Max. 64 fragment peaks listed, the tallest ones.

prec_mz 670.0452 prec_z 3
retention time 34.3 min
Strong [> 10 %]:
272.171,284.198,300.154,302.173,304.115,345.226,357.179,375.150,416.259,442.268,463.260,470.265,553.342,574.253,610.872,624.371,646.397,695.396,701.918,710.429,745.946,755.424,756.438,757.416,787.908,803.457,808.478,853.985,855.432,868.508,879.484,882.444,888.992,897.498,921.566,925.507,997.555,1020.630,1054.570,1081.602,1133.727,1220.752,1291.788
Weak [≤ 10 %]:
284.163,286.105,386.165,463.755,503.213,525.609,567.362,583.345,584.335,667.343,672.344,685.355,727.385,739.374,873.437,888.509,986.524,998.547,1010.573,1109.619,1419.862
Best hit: TLSTDAQASLVLLAAHAAVR - 0.99
PTMs: none; Molecular formula: C87H150N26O28; Calculated mass: 2007.1113 Da; Precursor mass error: +1.2 ppm; Matched intensity: 47%; Cleavages seen: 14 of 19; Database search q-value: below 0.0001; Observed mass: 2007.114 Da; Order taken from the database: T1-L2, A14-H16, A18-R20
Identified fragments: 897.498: y18^2+ | 921.566: y9 | 695.396: y7 | 808.478: y8 | 1020.630: y10 | 1220.752: y12 | 803.457: y16^2+ | 646.397: y13^2+ | 1291.788: y13 | 745.946: y15^2+ | 853.985: y17^2+ | 710.429: y14^2+ | 610.872: y12^2+ | 304.115: int STD | 416.259: y4 | 302.173: b3 | 345.226: y3 | 1133.727: y11 | 888.992: y18-NH3^2+ | 701.918: y14-NH3^2+ | 375.150: int STDA | 286.105: int STD-H2O | 567.362: y11^2+ | 386.165: int DAQA | 1419.862: y14 | 284.163: b3-H2O
Probably mixed in: GLIGEIMAPAIPR, charge 2, m/z 669.39; its peaks: 272.171: y2 | 284.198: b3 | 470.265: b5 | 583.345: b6 | 755.424: y7 | 868.508: y8 | 997.555: y9 | 1054.570: y10

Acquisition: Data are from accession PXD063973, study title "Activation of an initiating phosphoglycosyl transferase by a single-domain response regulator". The material is from Myxococcus xanthus DK 1622. Recorded for this sample: strain: DK1622 background; material: cells. Protease: trypsin. Recorded with HCD fragmentation (instrument: Orbitrap Exploris 480).